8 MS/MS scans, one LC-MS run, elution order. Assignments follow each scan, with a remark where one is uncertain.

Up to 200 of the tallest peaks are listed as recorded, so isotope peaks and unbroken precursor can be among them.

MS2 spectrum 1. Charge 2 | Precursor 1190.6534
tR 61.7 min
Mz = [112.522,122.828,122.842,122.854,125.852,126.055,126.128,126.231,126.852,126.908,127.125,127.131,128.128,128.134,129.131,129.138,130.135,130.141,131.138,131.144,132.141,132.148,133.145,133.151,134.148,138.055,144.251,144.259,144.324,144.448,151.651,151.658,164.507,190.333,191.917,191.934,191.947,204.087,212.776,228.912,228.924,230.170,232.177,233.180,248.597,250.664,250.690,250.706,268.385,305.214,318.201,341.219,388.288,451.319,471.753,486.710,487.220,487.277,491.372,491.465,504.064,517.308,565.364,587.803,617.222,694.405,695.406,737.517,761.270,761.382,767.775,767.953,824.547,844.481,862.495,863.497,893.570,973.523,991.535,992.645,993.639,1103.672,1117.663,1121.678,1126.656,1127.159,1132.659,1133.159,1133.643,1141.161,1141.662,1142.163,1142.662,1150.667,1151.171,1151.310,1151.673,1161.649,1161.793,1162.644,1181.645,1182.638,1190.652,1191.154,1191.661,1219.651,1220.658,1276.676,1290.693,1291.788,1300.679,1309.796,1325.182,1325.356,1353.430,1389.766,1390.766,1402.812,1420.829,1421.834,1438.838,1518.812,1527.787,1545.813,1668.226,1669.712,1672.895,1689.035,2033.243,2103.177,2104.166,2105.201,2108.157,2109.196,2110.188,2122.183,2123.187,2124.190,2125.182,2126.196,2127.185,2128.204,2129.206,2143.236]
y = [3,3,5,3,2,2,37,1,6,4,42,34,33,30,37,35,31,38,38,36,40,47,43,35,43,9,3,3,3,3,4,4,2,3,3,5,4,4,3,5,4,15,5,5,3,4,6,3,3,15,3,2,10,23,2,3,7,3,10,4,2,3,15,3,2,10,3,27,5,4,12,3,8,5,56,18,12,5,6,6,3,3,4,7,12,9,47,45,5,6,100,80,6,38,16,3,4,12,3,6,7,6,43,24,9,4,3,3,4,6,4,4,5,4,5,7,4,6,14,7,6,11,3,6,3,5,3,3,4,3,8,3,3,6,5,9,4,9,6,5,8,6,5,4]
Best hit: [+304.2071]-K[+304.2071]SS[+79.9663]VEGLEPAENK[+304.2071]
Conf.: secure
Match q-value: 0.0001 | Taxon: Mus musculus | Residues the ladder does not order: P9-A10
Ions assigned:
126.128 → reporter
127.125 → reporter
127.131 → reporter
128.128 → reporter
128.134 → reporter
129.131 → reporter
129.138 → reporter
130.135 → reporter
130.141 → reporter
131.138 → reporter
131.144 → reporter
132.141 → reporter
132.148 → reporter
133.145 → reporter
133.151 → reporter
134.148 → reporter
305.214 → cleaved tag
451.319 → y1
565.364 → y2
694.405 → y3
695.406 → y3 13C
737.517 → b1
824.547 → b2
844.481 → y5-18
862.495 → y5
863.497 → y5 13C
893.570 → b3-98
991.535 → b3
992.645 → b4-98
1121.678 → b5-98
1141.662 → precursor-98^2
1142.163 → precursor-98^2 13C
1142.662 → precursor-98^2 13C2
1161.649 → y8
1162.644 → y8 13C
1181.645 → precursor-18^2
1190.652 → precursor^2
1191.154 → precursor^2 13C
1191.661 → a5
1219.651 → b5
1220.658 → b5 13C
1276.676 → b6
1290.693 → y9
1291.788 → b7-98
1389.766 → b7
1390.766 → b7 13C
1420.829 → b8-98
1421.834 → b8-98 13C
1518.812 → b8
1545.813 → y12-98

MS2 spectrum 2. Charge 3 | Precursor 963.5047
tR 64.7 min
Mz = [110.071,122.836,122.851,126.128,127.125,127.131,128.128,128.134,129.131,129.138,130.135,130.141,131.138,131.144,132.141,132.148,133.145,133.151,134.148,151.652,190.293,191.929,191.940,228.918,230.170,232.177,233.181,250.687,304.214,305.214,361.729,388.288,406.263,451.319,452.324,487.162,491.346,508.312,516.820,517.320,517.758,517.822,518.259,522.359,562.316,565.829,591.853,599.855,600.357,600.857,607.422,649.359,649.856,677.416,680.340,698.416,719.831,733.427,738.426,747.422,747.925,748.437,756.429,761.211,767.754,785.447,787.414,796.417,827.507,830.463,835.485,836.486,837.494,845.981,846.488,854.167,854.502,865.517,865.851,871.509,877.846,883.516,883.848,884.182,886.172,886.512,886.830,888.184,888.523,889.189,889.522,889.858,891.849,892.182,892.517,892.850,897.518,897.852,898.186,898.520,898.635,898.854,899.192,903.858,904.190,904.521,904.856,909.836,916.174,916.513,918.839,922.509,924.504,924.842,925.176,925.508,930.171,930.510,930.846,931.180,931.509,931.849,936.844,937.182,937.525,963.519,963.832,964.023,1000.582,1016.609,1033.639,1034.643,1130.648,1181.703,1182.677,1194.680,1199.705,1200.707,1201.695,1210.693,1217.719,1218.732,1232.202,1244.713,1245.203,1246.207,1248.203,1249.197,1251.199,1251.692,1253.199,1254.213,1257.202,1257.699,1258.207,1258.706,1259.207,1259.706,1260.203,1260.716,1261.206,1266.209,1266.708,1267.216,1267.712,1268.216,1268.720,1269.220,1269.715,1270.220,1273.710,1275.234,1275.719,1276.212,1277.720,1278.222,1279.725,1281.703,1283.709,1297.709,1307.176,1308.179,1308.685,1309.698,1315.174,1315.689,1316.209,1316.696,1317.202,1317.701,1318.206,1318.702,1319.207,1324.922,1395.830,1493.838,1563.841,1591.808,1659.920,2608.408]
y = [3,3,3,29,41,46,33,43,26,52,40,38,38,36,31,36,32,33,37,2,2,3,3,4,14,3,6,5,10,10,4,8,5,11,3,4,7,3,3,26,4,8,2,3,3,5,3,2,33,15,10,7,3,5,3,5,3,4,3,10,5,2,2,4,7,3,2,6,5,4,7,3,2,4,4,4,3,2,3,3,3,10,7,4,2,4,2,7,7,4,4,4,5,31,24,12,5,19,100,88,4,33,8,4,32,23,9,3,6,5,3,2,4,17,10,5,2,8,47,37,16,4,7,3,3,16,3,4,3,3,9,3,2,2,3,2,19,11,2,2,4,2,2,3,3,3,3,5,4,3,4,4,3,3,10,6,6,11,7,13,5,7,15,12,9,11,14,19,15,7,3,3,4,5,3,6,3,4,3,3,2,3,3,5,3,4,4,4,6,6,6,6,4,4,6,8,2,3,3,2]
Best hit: [+304.2071]-TS[+79.9663]SK[+304.2071]ESSPVPS[+79.9663]PTLDRK[+304.2071]
Conf.: uncertain
Also possible: [+304.2071]-TSS[+79.9663]K[+304.2071]ESSPVPS[+79.9663]PTLDRK[+304.2071] [outside chance]; [+304.2071]-TSSK[+304.2071]ESS[+79.9663]PVPS[+79.9663]PTLDRK[+304.2071] [outside chance]
Localization is not certain.
Taxon: Mus musculus
Ions assigned (top candidate):
126.128 → reporter
127.125 → reporter
127.131 → reporter
128.128 → reporter
128.134 → reporter
129.131 → reporter
129.138 → reporter
130.135 → reporter
130.141 → reporter
131.138 → reporter
131.144 → reporter
132.141 → reporter
132.148 → reporter
133.145 → reporter
133.151 → reporter
134.148 → reporter
304.214 → y2^2
305.214 → cleaved tag
361.729 → y3^2
406.263 → b1
451.319 → y1
452.324 → y1 13C
508.312 → y6-18^2
517.320 → y6^2
517.822 → y6^2 13C
562.316 → b3-98
600.357 → y8-98^2
600.857 → y8-98^2 13C
607.422 → y2
649.359 → b7-98^2
649.856 → b7-98^2 13C
698.416 → y10-98^2
747.422 → b9-98^2
747.925 → b9-98^2 13C
785.447 → y12-98^2
787.414 → b9-18^2
796.417 → b9^2
930.846 → precursor-98^3
931.180 → precursor-98^3 13C
931.509 → precursor-98^3 13C2
931.849 → precursor-98^3 13C3
1016.609 → y6-17
1033.639 → y6
1034.643 → y6 13C
1199.705 → y8-98
1200.707 → y8-98 13C
1210.693 → b6-98
1297.709 → y8
1395.830 → y10-98
1493.838 → b9-98
1563.841 → y11-17
1591.808 → b9

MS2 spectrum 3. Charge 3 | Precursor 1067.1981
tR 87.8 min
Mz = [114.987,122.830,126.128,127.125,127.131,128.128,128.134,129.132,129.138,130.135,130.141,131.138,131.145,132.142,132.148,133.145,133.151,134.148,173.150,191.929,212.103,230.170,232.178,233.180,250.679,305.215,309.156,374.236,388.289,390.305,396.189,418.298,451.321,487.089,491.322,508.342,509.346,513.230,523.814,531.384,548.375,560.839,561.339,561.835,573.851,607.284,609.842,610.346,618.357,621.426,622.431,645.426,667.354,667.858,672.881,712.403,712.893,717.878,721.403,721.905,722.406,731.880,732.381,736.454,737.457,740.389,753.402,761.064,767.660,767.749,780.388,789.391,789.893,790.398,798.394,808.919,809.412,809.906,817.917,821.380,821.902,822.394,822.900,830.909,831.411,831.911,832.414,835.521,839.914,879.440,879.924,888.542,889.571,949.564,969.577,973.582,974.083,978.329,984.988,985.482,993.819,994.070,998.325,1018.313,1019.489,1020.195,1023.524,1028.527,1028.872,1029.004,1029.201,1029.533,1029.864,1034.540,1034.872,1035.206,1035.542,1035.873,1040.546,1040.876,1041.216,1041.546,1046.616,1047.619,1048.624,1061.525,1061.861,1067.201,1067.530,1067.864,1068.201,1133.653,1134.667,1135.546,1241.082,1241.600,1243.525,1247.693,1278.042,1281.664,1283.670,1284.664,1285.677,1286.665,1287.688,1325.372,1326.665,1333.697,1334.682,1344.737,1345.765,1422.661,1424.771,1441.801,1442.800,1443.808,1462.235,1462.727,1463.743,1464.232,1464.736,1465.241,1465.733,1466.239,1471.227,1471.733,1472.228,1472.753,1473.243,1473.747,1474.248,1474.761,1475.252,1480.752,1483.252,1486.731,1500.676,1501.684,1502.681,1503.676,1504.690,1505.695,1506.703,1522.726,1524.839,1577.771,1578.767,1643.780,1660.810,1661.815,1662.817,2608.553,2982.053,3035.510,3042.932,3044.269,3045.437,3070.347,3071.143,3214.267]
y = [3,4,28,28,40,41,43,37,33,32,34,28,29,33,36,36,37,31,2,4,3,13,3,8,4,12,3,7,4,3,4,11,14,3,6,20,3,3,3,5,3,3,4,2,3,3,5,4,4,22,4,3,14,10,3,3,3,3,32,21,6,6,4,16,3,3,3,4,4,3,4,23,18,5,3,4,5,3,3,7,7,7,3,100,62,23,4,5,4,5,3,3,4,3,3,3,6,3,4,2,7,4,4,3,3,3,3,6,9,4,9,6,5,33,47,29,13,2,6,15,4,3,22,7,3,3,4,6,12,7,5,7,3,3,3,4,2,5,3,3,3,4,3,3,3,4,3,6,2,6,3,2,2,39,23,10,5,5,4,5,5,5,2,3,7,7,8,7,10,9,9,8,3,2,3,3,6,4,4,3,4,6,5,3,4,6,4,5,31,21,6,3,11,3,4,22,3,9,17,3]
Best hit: [+304.2071]-LLNSTNRDDEDT[+79.9663]PPNSPNVDLGK[+304.2071]
Conf.: secure
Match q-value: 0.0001 | Taxon: Mus musculus | Residues the ladder does not order: S4-D8
Ions assigned:
126.128 → reporter
127.125 → reporter
127.131 → reporter
128.128 → reporter
128.134 → reporter
129.132 → reporter
129.138 → reporter
130.135 → reporter
130.141 → reporter
131.138 → reporter
131.145 → reporter
132.142 → reporter
132.148 → reporter
133.145 → reporter
133.151 → reporter
134.148 → reporter
212.103 → PN internal
305.215 → cleaved tag
309.156 → PPN internal
390.305 → a1
396.189 → PPNS internal
418.298 → b1
451.321 → y1
508.342 → y2
509.346 → y2 13C
523.814 → y7^2
531.384 → b2
607.284 → PPNSPN internal
609.842 → b8^2
610.346 → b8^2 13C
621.426 → y3
622.431 → y3 13C
645.426 → b3
667.354 → b9^2
667.858 → b9^2 13C
672.881 → y10^2
712.403 → y11-18^2
712.893 → y11-17^2
721.403 → y11^2
721.905 → y11^2 13C
722.406 → y11^2 13C2
731.880 → b10^2
732.381 → b10^2 13C
736.454 → y4
737.457 → y4 13C
780.388 → b11-18^2
789.391 → b11^2
789.893 → b11^2 13C
790.398 → b11^2 13C2
830.909 → b12-98^2
831.411 → b12-98^2 13C
831.911 → b12-98^2 13C2
832.414 → b12-98^2 13C3
835.521 → y5
879.440 → b13-98^2
949.564 → y6
984.988 → b15-98^2
985.482 → b15-98^2 13C
1034.540 → precursor-98^3
1034.872 → precursor-98^3 13C
1035.206 → precursor-98^3 13C2
1035.542 → precursor-98^3 13C3
1046.616 → y7
1047.619 → y7 13C
1048.624 → y7 13C2
1061.525 → precursor-17^3
1061.861 → precursor-17^3 13C
1067.201 → precursor^3
1067.530 → precursor^3 13C
1067.864 → precursor^3 13C2
1068.201 → precursor^3 13C3
1133.653 → y8
1247.693 → y9
1333.697 → b9
1344.737 → y10
1424.771 → y11-17
1441.801 → y11
1442.800 → y11 13C
1443.808 → y11 13C2
1524.839 → y12-98
1577.771 → b11
1578.767 → b11 13C
1660.810 → b12-98
1661.815 → b12-98 13C
1662.817 → b12-98 13C2

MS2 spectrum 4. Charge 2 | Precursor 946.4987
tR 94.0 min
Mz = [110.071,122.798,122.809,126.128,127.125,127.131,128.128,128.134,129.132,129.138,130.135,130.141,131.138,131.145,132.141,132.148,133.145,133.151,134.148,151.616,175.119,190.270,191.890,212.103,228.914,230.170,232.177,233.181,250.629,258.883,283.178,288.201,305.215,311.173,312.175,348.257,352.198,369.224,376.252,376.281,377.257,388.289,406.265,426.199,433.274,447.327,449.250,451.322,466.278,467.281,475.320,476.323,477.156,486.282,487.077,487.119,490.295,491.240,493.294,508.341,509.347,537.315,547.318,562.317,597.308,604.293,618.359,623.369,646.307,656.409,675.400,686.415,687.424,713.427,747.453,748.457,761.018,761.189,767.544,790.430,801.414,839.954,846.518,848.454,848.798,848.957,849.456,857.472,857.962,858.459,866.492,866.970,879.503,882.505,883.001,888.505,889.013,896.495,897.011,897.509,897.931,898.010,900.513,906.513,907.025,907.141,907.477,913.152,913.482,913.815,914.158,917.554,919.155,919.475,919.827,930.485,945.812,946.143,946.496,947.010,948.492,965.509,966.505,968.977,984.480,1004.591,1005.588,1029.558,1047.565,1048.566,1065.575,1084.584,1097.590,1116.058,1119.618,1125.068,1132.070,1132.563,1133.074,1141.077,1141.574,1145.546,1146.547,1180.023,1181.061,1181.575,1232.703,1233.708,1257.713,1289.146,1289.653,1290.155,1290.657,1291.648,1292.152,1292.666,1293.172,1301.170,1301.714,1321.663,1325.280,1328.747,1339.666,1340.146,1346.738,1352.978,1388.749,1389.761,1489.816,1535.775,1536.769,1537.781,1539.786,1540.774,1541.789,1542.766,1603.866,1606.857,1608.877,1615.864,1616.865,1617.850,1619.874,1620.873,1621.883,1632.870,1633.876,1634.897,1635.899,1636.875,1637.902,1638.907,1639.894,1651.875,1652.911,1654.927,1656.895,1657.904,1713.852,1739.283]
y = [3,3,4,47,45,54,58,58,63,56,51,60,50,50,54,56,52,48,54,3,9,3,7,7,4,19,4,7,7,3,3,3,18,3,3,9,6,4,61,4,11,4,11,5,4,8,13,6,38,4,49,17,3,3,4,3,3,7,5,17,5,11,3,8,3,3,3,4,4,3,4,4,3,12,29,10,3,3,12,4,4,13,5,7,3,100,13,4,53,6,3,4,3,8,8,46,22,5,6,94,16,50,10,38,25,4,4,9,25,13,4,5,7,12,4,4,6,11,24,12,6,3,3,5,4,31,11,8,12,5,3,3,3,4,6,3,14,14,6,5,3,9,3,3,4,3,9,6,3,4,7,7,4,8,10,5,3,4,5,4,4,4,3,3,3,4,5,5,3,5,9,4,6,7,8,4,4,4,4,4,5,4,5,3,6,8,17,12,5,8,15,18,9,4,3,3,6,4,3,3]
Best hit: [+304.2071]-TSS[+79.9663]LDSAVPIAPPPR
Conf.: secure
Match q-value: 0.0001 | Taxon: Mus musculus | Residues the ladder does not order: P9-I10
Ions assigned:
126.128 → reporter
127.125 → reporter
127.131 → reporter
128.128 → reporter
128.134 → reporter
129.132 → reporter
129.138 → reporter
130.135 → reporter
130.141 → reporter
131.138 → reporter
131.145 → reporter
132.141 → reporter
132.148 → reporter
133.145 → reporter
133.151 → reporter
134.148 → reporter
175.119 → y1
305.215 → cleaved tag
352.198 → y3-17
369.224 → y3
406.265 → b1
449.250 → y4-17
466.278 → y4
467.281 → y4 13C
493.294 → b2
537.315 → y5
562.317 → b3-98
675.400 → b4-98
747.453 → y7
748.457 → y7 13C
790.430 → b5-98
846.518 → y8
897.509 → precursor-98^2
898.010 → precursor-98^2 13C
917.554 → y9
946.496 → precursor^2
948.492 → b7-98
1004.591 → y10
1005.588 → y10 13C
1047.565 → b8-98
1048.566 → b8-98 13C
1119.618 → y11
1145.546 → b8
1146.547 → b8 13C
1232.703 → y12
1233.708 → y12 13C
1257.713 → b10-98
1301.714 → y13-98
1328.747 → b11-98
1388.749 → y14-98
1389.761 → y14-98 13C

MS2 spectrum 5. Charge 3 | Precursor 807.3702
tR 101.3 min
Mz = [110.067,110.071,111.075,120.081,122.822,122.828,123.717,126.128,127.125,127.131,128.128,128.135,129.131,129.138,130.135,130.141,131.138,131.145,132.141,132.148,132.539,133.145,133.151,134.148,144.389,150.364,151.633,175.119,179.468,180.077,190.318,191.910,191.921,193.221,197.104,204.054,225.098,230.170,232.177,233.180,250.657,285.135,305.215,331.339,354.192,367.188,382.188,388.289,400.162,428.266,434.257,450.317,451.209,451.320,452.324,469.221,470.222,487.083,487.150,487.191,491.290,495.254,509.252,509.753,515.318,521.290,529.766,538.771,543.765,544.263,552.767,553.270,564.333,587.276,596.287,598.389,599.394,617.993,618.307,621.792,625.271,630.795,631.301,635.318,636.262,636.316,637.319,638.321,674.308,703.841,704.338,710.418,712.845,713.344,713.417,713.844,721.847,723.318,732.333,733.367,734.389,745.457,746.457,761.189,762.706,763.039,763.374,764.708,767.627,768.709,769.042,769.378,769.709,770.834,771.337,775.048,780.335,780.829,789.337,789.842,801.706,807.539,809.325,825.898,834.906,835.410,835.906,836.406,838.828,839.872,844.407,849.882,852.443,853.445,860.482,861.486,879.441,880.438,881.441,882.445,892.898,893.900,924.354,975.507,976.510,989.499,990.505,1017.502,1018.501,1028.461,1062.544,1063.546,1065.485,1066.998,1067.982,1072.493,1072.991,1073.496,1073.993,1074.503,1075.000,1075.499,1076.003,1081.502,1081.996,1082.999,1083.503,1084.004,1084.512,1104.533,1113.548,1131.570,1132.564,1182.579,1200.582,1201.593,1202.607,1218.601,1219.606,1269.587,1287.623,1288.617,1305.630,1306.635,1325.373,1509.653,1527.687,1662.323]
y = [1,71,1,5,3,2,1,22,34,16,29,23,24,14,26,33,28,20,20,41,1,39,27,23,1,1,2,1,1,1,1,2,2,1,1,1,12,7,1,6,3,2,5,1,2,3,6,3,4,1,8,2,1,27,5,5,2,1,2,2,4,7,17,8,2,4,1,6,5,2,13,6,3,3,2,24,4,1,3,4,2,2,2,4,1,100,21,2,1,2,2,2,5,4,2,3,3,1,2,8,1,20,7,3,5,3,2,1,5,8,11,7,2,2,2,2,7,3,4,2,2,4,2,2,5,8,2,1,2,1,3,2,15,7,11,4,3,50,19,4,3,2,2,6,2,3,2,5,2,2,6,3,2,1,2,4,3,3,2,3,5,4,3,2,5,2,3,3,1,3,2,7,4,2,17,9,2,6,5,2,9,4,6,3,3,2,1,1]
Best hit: [+304.2071]-ESDPFHSSS[+79.9663]SDDFFK[+304.2071]
Conf.: favoured
Also possible: [+304.2071]-ESDPFHSS[+79.9663]SSDDFFK[+304.2071] [outside chance]
Localization is not certain.
Taxon: Mus musculus
Ions assigned (top candidate):
110.071 → immonium H
111.075 → immonium H 13C
120.081 → immonium F
126.128 → reporter
127.125 → reporter
127.131 → reporter
128.128 → reporter
128.135 → reporter
129.131 → reporter
129.138 → reporter
130.135 → reporter
130.141 → reporter
131.138 → reporter
131.145 → reporter
132.141 → reporter
132.148 → reporter
133.145 → reporter
133.151 → reporter
134.148 → reporter
197.104 → HS-28 internal
225.098 → HS internal
285.135 → FH internal
305.215 → cleaved tag
382.188 → PFH internal
434.257 → b1
451.320 → y1
452.324 → y1 13C
469.221 → PFHS internal
470.222 → PFHS internal 13C
509.252 → b6^2
509.753 → b6^2 13C
521.290 → b2
543.765 → b7-18^2
544.263 → b7-18^2 13C
552.767 → b7^2
553.270 → b7^2 13C
587.276 → b8-18^2
596.287 → b8^2
598.389 → y2
599.394 → y2 13C
618.307 → b3-18
630.795 → b9-98^2
631.301 → b9-98^2 13C
636.316 → b3
637.319 → b3 13C
638.321 → b3 13C2
674.308 → b10-98^2
721.847 → y10-98^2
733.367 → b4
745.457 → y3
746.457 → y3 13C
770.834 → y10^2
771.337 → y10^2 13C
789.337 → b12-98^2
789.842 → b12-98^2 13C
852.443 → a5
853.445 → a5 13C
860.482 → y4
861.486 → y4 13C
880.438 → b5
881.441 → b5 13C
882.445 → b5 13C2
892.898 → y12^2
975.507 → y5
976.510 → y5 13C
989.499 → a6
990.505 → a6 13C
1017.502 → b6
1018.501 → b6 13C
1062.544 → y6
1063.546 → y6 13C
1104.533 → b7
1131.570 → y7-98
1132.564 → y7-98 13C
1218.601 → y8-98
1219.606 → y8-98 13C
1305.630 → y9-98
1306.635 → y9-98 13C

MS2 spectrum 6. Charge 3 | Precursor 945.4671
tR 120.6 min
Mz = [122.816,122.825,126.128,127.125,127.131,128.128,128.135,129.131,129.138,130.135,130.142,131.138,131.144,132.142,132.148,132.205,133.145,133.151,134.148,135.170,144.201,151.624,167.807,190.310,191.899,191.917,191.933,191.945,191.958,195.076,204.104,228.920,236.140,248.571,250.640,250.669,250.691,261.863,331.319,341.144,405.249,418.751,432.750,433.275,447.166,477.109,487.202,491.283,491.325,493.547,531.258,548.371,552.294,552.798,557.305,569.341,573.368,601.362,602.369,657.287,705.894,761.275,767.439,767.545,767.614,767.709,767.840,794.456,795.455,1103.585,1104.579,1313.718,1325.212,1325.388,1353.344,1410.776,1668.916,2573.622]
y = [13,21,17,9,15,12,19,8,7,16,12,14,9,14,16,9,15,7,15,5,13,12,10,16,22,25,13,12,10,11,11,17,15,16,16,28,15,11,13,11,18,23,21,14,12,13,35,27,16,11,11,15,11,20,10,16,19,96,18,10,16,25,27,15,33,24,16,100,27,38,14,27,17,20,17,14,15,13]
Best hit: [+304.2071]-GAPAPS[+79.9663]PPTS[+79.9663]PPPLPPDPQPSPLR
Conf.: favoured
Also possible: [+304.2071]-GAPAPS[+79.9663]PPT[+79.9663]SPPPLPPDPQPSPLR [outside chance]
Localization is not certain.
Taxon: Mus musculus
Ions assigned (top candidate):
126.128 → reporter
127.125 → reporter
127.131 → reporter
128.128 → reporter
128.135 → reporter
129.131 → reporter
129.138 → reporter
130.135 → reporter
130.142 → reporter
131.138 → reporter
131.144 → reporter
132.142 → reporter
132.148 → reporter
133.145 → reporter
133.151 → reporter
134.148 → reporter
341.144 → DPQ internal
405.249 → PPPL internal
433.275 → b2
552.294 → y10^2
569.341 → y5
573.368 → a4
601.362 → b4
602.369 → b4 13C
705.894 → y13^2
767.439 → b6-98
794.456 → y7
795.455 → y7 13C
1103.585 → y10
1104.579 → y10 13C
1313.718 → y12
1410.776 → y13

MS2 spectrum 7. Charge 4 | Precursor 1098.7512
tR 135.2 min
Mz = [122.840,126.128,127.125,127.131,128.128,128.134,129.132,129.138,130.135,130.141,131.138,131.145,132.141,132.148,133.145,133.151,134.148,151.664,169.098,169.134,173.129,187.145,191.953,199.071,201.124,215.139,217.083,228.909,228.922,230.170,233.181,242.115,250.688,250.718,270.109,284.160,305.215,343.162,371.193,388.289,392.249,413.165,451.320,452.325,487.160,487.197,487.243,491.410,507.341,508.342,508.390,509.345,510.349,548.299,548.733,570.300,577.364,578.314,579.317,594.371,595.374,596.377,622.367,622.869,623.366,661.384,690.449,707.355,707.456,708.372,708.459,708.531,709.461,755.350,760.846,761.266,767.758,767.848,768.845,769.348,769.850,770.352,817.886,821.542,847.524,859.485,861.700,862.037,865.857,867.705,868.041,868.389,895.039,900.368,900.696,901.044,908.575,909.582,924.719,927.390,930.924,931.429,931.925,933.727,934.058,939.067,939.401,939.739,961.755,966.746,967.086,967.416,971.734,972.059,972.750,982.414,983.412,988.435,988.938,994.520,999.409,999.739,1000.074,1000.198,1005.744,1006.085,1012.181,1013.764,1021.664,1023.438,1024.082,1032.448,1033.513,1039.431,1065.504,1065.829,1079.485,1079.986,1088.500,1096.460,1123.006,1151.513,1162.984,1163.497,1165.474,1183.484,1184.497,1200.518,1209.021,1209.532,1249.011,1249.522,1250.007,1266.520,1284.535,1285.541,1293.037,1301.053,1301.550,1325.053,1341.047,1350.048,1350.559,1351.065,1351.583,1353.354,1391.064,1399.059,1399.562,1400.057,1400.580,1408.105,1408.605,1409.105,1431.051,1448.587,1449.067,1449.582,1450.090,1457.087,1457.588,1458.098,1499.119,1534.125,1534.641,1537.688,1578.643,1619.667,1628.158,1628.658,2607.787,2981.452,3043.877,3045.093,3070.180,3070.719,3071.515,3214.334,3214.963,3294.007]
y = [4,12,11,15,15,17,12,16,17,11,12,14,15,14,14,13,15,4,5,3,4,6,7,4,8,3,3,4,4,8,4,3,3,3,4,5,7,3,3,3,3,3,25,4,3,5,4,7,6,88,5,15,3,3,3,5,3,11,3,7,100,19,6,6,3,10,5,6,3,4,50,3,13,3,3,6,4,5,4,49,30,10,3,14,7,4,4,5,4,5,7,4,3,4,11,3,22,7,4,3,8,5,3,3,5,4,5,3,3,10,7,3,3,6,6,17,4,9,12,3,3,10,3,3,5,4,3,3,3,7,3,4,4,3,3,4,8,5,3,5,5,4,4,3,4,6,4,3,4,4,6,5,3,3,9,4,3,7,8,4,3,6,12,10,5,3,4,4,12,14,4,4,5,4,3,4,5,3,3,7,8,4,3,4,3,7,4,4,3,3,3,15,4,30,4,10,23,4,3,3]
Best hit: [+304.2071]-SADEC[+57.0215]DGGSTPRPPEDS[+79.9663]LSGDS[+79.9663]DVDTASTISLLSGK[+304.2071]
Conf.: uncertain
Also possible: [+304.2071]-SADEC[+57.0215]DGGSTPRPPEDS[+79.9663]LS[+79.9663]GDSDVDTASTISLLSGK[+304.2071] [outside chance]; [+304.2071]-SADEC[+57.0215]DGGSTPRPPEDSLS[+79.9663]GDS[+79.9663]DVDTASTISLLSGK[+304.2071] [outside chance]
Localization is not certain.
Taxon: Mus musculus
Ions assigned (top candidate):
126.128 → reporter
127.125 → reporter
127.131 → reporter
128.128 → reporter
128.134 → reporter
129.132 → reporter
129.138 → reporter
130.135 → reporter
130.141 → reporter
131.138 → reporter
131.145 → reporter
132.141 → reporter
132.148 → reporter
133.145 → reporter
133.151 → reporter
134.148 → reporter
173.129 → LS-28 internal
187.145 → TI-28 internal
199.071 → DT-18 internal
201.124 → LS internal
215.139 → TI internal
217.083 → DT internal
305.215 → cleaved tag
343.162 → GSTP internal
392.249 → b1
451.320 → y1
452.325 → y1 13C
508.342 → y2
509.345 → y2 13C
510.349 → y2 13C2
577.364 → y3-18
578.314 → b3
579.317 → b3 13C
595.374 → y3
596.377 → y3 13C
690.449 → y4-18
707.355 → b4
708.459 → y4
709.461 → y4 13C
769.348 → b12^2
769.850 → b12^2 13C
770.352 → b12^2 13C2
821.542 → y5
908.575 → y6
909.582 → y6 13C
930.924 → b15^2
931.429 → b15^2 13C
931.925 → b15^2 13C2
982.414 → b6
983.412 → b6 13C
988.435 → b16^2
988.938 → b16^2 13C
1021.664 → y7
1039.431 → b7
1079.485 → b18-98^2
1079.986 → b18-98^2 13C
1096.460 → b8
1123.006 → b19-98^2
1151.513 → b20-98^2
1162.984 → b19-18^2
1165.474 → b9-18
1183.484 → b9
1184.497 → b9 13C
1209.021 → b21-98^2
1209.532 → b21-98^2 13C
1249.011 → b21-18^2
1249.522 → b21-18^2 13C
1266.520 → b10-18
1284.535 → b10
1285.541 → b10 13C
1350.048 → b23-98^2
1350.559 → b23-98^2 13C
1351.065 → b23-98^2 13C2
1457.087 → b25-98^2
1457.588 → b25-98^2 13C
1458.098 → b25-98^2 13C2
1537.688 → b12

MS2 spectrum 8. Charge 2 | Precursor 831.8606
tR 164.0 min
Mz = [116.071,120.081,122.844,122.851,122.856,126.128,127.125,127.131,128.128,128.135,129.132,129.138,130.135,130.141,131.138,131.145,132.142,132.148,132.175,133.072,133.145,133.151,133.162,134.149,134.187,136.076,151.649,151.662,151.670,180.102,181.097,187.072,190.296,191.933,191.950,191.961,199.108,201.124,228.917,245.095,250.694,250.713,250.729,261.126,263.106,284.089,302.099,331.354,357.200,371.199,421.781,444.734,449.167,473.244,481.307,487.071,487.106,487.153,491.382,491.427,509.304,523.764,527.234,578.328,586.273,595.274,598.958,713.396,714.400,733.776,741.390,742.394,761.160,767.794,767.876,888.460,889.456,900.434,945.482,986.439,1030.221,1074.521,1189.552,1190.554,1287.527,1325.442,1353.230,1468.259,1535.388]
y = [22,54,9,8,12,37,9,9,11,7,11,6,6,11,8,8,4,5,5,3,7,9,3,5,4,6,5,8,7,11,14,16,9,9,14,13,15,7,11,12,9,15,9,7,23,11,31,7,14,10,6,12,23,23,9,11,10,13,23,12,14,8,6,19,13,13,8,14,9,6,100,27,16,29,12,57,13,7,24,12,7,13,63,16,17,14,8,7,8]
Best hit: [+304.2071]-GFS[+79.9663]YFGEDLM[+15.9949]P
Conf.: secure
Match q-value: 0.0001 | Taxon: Mus musculus | Residues the ladder does not order: G1-F2, S3-F5, G6-D8
Ions assigned:
116.071 → y1
120.081 → immonium F
126.128 → reporter
127.125 → reporter
127.131 → reporter
128.128 → reporter
128.135 → reporter
129.132 → reporter
129.138 → reporter
130.135 → reporter
130.141 → reporter
131.138 → reporter
131.145 → reporter
132.142 → reporter
132.148 → reporter
133.145 → reporter
133.151 → reporter
134.149 → reporter
136.076 → immonium Y
187.072 → GE internal
199.108 → y2-64
245.095 → y2-18
261.126 → LM[+15.9949] internal
263.106 → y2
284.089 → GED-18 internal
302.099 → GED internal
449.167 → FGED internal
481.307 → a2
509.304 → b2
578.328 → b3-98
741.390 → b4-98
742.394 → b4-98 13C
888.460 → b5-98
889.456 → b5-98 13C
945.482 → b6-98
986.439 → b5
1074.521 → b7-98
1189.552 → b8-98
1190.554 → b8-98 13C
1287.527 → b8

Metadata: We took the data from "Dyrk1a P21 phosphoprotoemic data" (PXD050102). Biological source: Mus musculus. Sample details: material: whole brain; time: postnatal day 21; extract: phosphopeptide immunoaffinity enrichment. Proteins were cut into peptides with trypsin. MS instrument: Orbitrap Fusion | fragmentation: HCD.